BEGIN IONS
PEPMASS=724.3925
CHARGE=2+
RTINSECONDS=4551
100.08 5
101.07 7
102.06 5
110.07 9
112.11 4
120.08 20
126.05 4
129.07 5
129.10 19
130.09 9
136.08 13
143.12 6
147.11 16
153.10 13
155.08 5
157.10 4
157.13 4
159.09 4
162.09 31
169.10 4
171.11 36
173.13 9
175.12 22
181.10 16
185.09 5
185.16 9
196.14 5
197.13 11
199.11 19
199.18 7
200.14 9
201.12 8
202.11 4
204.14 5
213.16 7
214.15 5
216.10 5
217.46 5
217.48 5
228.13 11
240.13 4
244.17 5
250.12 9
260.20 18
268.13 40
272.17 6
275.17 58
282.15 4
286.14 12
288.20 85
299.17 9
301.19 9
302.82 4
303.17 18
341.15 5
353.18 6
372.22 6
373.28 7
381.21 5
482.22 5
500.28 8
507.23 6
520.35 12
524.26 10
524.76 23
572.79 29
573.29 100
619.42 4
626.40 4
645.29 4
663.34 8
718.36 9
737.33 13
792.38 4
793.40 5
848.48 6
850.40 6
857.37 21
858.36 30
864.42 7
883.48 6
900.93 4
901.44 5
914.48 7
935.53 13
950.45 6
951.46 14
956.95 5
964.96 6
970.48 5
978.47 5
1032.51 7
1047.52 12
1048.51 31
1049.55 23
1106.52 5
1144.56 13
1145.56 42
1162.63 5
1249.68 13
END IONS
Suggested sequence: (+26.02)-ATSLNSNDVFILK
Confidence: 80%
Peak assignments:
y1: 147.11
y2: 260.20
y3: 373.28
y4: 520.35
y5: 619.42
y7: 848.48
y8: 935.53
y9: 1049.55
y10: 1162.63
y11: 1249.68
b2: 199.11
b3: 286.14
y1-H2O: 129.10
y1-NH3: 130.09
b2-H2O: 181.10
b3-H2O: 268.13
b4-H2O: 381.21
a2: 171.11
immonium F: 120.08

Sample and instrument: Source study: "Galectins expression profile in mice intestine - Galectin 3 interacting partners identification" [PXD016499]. Source organism: Mus musculus. Sample details: strain: C57BL/6; material: jejunum enterocytes. The proteins underwent trypsin digestion. Peptide fragmentation: HCD.